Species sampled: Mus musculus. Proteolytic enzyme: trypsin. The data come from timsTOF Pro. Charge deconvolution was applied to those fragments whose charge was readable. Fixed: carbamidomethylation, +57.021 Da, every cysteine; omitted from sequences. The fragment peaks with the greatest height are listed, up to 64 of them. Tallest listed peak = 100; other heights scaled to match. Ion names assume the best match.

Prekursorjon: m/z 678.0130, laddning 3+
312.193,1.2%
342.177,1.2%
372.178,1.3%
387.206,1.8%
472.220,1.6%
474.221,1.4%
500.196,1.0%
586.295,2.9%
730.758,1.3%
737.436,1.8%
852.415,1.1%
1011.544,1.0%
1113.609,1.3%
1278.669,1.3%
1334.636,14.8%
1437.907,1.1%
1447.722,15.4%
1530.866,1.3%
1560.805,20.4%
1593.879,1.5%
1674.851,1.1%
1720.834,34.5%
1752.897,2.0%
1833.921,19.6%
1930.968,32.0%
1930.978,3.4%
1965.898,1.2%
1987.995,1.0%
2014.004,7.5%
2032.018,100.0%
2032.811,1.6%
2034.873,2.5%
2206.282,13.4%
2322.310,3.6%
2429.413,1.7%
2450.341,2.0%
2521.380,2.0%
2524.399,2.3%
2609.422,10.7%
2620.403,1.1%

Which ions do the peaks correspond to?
{"312.193": "b(3)", "342.177": "y(3)-NH3", "387.206": "internal LCL", "472.220": "b(4)", "586.295": "y(9)++", "852.415": "y(13)-NH3++", "1011.544": "y(8)", "1334.636": "y(10)", "1447.722": "y(11)", "1560.805": "y(12)", "1720.834": "y(13)", "1833.921": "y(14)", "1930.978": "y(15)", "2032.018": "p"}

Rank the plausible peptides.
TPLCLLYCVRPNWPSR
Assignment confidence: 0.99